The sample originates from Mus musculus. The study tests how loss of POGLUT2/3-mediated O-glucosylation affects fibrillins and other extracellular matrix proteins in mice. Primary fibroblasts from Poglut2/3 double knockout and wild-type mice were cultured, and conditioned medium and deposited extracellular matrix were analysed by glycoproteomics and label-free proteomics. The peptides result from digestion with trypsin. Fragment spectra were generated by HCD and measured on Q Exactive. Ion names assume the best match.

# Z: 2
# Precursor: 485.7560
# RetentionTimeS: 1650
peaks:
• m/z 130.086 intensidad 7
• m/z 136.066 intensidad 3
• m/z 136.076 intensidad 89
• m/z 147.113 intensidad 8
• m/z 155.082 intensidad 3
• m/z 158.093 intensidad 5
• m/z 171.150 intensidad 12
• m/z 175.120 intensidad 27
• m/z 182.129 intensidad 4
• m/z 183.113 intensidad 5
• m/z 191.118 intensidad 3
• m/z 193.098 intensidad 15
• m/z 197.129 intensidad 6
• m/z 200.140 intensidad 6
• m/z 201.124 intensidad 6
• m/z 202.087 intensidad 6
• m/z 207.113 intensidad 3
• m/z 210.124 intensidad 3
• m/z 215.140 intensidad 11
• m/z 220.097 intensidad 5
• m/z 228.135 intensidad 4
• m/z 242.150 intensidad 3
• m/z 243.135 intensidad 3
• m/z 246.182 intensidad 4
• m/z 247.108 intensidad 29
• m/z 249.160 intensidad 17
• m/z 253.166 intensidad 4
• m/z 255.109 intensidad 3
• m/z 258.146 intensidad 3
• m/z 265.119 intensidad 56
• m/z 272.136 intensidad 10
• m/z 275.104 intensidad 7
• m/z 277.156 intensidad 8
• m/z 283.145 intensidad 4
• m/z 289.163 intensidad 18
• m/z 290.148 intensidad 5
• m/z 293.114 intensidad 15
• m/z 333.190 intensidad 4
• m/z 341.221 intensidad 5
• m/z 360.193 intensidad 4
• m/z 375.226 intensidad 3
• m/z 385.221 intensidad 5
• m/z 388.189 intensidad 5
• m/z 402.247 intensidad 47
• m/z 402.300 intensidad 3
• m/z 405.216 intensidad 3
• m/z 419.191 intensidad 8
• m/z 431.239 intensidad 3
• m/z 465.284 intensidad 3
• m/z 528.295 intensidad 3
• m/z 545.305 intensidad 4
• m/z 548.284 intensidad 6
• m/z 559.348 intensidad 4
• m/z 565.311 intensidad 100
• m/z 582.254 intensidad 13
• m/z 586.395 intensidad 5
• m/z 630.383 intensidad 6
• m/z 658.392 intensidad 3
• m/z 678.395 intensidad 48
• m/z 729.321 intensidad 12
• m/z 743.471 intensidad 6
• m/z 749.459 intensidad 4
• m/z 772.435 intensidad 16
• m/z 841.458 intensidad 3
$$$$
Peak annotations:
136.076: imm Y
158.093: y1-NH3
175.120: y1
200.140: internal LN-CO
228.135: internal LN
249.160: internal YI-CO
265.119: a2
272.136: y2-NH3
275.104: b2-H2O
277.156: internal YI
289.163: y2
293.114: b2
385.221: y3-NH3
388.189: b3-H2O
402.247: y3
548.284: y4-NH3
565.311: y4
678.395: y5
841.458: y6
Putative IDs:
- EYIYLNR - high, 99%
Mods: none | Calculated mass: 969.4920 Da | Mass error: +5.6 ppm | Intensity explained: 64% | Backbone bonds with an ion: 6 of 6 | Protein match: Angiopoietin-related protein 2 (Angptl2, Q9R045) | Order not shown by the fragments: none